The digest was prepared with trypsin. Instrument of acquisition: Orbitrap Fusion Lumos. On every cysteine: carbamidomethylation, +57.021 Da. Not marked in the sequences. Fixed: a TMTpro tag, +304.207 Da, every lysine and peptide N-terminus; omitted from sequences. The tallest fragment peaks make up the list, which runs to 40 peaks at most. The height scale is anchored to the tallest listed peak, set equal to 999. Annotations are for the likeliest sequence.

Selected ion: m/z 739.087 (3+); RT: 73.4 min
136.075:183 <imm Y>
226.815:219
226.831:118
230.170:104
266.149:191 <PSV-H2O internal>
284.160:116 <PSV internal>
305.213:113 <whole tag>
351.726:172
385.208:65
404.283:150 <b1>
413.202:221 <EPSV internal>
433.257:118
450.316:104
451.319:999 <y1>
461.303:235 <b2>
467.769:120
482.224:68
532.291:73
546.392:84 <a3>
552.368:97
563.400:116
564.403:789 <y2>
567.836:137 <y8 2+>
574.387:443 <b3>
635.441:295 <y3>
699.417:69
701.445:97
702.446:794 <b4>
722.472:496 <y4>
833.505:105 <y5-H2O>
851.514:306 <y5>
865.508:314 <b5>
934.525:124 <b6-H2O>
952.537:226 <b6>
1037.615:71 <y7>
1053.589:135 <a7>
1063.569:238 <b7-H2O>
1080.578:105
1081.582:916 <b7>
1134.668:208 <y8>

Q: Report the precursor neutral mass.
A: 2214.239 Da, where the mass equals 3 times (m/z − 1.00728).

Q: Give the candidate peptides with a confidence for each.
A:
* VGLQYSEPSVESALK (confidence 99%)